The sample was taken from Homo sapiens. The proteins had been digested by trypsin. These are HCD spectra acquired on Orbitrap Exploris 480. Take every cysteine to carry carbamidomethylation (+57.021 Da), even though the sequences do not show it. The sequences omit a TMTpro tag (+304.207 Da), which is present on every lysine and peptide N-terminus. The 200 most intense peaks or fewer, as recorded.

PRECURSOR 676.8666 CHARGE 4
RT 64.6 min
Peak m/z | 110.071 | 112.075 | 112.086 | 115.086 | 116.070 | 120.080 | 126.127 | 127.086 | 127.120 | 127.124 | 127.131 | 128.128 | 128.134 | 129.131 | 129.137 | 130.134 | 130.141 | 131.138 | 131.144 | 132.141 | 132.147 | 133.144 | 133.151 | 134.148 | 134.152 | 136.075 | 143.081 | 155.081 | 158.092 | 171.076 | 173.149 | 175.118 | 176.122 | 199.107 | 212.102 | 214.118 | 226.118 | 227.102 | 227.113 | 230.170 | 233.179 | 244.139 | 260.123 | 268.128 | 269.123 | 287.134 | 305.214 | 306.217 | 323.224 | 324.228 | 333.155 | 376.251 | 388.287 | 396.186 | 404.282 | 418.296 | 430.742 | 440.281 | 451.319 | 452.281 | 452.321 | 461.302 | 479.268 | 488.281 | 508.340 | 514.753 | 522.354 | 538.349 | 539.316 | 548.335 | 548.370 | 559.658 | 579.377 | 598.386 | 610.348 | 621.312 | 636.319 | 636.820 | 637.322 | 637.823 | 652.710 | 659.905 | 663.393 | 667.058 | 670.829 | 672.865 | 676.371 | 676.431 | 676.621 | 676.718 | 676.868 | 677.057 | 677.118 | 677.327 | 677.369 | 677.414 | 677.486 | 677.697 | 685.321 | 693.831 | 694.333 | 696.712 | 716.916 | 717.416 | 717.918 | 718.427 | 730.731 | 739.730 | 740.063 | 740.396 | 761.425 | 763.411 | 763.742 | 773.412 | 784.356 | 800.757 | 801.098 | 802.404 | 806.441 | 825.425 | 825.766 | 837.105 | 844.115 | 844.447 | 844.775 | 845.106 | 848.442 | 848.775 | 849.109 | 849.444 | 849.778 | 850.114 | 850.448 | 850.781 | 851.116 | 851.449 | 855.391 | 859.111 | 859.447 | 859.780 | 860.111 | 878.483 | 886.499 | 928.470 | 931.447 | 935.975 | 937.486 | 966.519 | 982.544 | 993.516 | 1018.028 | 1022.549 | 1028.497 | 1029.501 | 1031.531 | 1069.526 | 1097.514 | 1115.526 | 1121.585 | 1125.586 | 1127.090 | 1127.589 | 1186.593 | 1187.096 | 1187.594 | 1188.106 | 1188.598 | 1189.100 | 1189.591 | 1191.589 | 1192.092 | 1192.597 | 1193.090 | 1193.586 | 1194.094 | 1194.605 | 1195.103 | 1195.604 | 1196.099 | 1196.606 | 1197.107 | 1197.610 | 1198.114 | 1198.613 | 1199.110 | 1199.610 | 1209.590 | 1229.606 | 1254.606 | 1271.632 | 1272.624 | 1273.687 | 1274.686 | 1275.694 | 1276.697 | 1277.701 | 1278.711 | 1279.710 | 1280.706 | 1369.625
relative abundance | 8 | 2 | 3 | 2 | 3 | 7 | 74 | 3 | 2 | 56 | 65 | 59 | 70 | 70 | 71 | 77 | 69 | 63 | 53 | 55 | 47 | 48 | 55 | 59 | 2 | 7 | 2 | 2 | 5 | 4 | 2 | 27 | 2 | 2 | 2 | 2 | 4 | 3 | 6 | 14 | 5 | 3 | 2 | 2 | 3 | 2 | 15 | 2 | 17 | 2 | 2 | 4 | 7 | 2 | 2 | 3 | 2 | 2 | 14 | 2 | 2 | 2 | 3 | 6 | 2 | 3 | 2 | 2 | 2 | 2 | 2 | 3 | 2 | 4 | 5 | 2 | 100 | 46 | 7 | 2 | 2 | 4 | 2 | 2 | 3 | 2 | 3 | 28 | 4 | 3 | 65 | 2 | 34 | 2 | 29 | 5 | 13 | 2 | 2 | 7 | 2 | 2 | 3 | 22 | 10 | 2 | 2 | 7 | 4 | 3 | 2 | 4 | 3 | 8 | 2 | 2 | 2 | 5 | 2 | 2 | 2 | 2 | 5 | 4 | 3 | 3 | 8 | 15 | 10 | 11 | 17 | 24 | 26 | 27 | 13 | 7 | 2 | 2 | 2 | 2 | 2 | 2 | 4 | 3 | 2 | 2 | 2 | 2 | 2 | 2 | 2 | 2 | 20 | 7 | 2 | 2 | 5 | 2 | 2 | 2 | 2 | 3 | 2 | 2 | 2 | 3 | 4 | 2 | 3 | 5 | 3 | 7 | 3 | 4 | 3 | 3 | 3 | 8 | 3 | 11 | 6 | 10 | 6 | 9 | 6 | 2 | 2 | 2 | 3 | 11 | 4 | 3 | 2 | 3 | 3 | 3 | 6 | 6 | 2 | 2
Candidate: FSAYIKN[Deamidated]SRPEANEALER (prob. 99%)
Modified residues: deamidation on N7 | Calculated monoisotopic mass: 2703.4477 Da | Bond coverage: 14 of 17 | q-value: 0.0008 | From protein: Chloride intracellular channel protein 4 (CLIC4, Q9Y696) | Residues: 125-142 | Species: Homo sapiens | Precursor neutral mass: 2703.437 Da | Order taken from the database: S8-R9, A12-N13, L16-E17
Peak annotations:
175.12  y1
488.28  y4
802.40  y7
931.45  y8
1028.50  y9
514.75  y9++
1271.63  y11
636.32  y11++
693.83  y12++
966.52  y14++
1127.09  y17++
452.28  b1
539.32  b2
610.35  b3
773.41  b4
886.50  b5
659.91  b6++
717.42  b7++
559.66  b9+++
696.71  b13+++
739.73  b14+++
763.41  b15+++
844.12  b17+++
158.09  y1-NH3
287.13  y2-NH3
1254.61  y11-NH3
1369.63  y12-NH3
685.32  y12-NH3++
676.87  precursor++++
199.11  internal PE-CO
227.10  internal PE
244.14  internal SR
548.34  internal KN[Deamidated]
112.09  imm R-NH3
120.08  imm F
136.08  imm Y
305.21  whole tag
126.13  tag reporter
127.12  tag reporter
127.12  tag reporter
127.13  tag reporter
128.13  tag reporter
128.13  tag reporter
129.13  tag reporter
129.14  tag reporter
130.13  tag reporter
130.14  tag reporter
131.14  tag reporter
131.14  tag reporter
132.14  tag reporter
132.15  tag reporter
133.14  tag reporter
133.15  tag reporter
134.15  tag reporter
134.15  tag reporter
176.12  y1 isotope
306.22  whole tag isotope
636.82  y11++ isotope
637.32  y11++ 2nd isotope
637.82  y11++ 3rd isotope
677.12  precursor++++ isotope
677.37  precursor++++ 2nd isotope
694.33  y12++ isotope
717.92  b7++ isotope
740.06  b14+++ isotope
740.40  b14+++ 2nd isotope
763.74  b15+++ isotope
844.45  b17+++ isotope
844.78  b17+++ 2nd isotope
845.11  b17+++ 3rd isotope
1029.50  y9 isotope
1127.59  y17++ isotope